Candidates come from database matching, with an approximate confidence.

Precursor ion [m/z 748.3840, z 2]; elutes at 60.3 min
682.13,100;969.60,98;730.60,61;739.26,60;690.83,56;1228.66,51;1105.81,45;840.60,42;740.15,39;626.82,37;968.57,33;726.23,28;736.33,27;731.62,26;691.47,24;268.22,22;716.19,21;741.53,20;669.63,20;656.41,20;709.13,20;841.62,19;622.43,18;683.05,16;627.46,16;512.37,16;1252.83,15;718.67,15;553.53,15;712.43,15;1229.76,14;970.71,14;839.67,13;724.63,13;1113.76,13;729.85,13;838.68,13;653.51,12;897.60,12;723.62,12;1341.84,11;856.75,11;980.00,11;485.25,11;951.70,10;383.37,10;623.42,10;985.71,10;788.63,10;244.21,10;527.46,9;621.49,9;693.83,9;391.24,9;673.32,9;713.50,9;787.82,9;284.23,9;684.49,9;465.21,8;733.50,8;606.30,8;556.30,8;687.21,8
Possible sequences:
#1 DQFK[Label:13C(6)15N(2)]EVTQEDLK[Label:13C(6)15N(2)] [very strong]
Modifications: a heavy SILAC label on K4 and a heavy SILAC label on K12
Formula: C52[13C]12H102N12[15N]4O24
Matched intensity: 54%
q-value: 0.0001
Protein: Alkyl hydroperoxide reductase C (ahpC, P0A0B5)
Interpreted peaks:
682.13,100 [y11-H2O++];969.60,98 [y8+];730.60,61 [unassigned];739.26,60 [precursor-H2O++];690.83,56 [y11++];1228.66,51 [b10+];1105.81,45 [y9+];840.60,42 [y7+];740.15,39 [unassigned];626.82,37 [y10++];968.57,33 [unassigned];726.23,28 [unassigned];736.33,27 [unassigned];731.62,26 [unassigned];691.47,24 [unassigned];268.22,22 [y2+];716.19,21 [unassigned];741.53,20 [y6+];669.63,20 [unassigned];656.41,20 [b5+];709.13,20 [unassigned];841.62,19 [y7+ isotope];622.43,18 [y5-H2O+];683.05,16 [unassigned];627.46,16 [unassigned];512.37,16 [y4+];1252.83,15 [y10+];718.67,15 [unassigned];553.53,15 [y9++];712.43,15 [unassigned];1229.76,14 [b10+ isotope];970.71,14 [y8+ isotope];839.67,13 [unassigned];724.63,13 [unassigned];1113.76,13 [b9+];729.85,13 [unassigned];838.68,13 [unassigned];653.51,12 [unassigned];897.60,12 [unassigned];723.62,12 [unassigned];1341.84,11 [b11+];856.75,11 [unassigned];980.00,11 [unassigned];485.25,11 [unassigned];951.70,10 [unassigned];383.37,10 [y3+];623.42,10 [unassigned];985.71,10 [unassigned];788.63,10 [unassigned];244.21,10 [b2+];527.46,9 [b4+];621.49,9 [unassigned];693.83,9 [unassigned];391.24,9 [b3+];673.32,9 [unassigned];713.50,9 [unassigned];787.82,9 [unassigned];284.23,9 [unassigned];684.49,9 [unassigned];465.21,8 [unassigned];733.50,8 [unassigned];606.30,8 [unassigned];556.30,8 [unassigned];687.21,8 [unassigned]

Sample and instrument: Sample origin: Staphylococcus aureus subsp. aureus str. Newman. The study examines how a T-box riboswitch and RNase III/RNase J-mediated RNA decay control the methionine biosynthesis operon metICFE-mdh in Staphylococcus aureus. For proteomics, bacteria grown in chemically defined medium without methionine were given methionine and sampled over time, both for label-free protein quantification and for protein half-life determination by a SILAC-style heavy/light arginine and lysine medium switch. The enzyme used for digestion was trypsin. Dissociation method: CID. Low-resolution MS/MS; allow 0.5 m/z on fragment masses.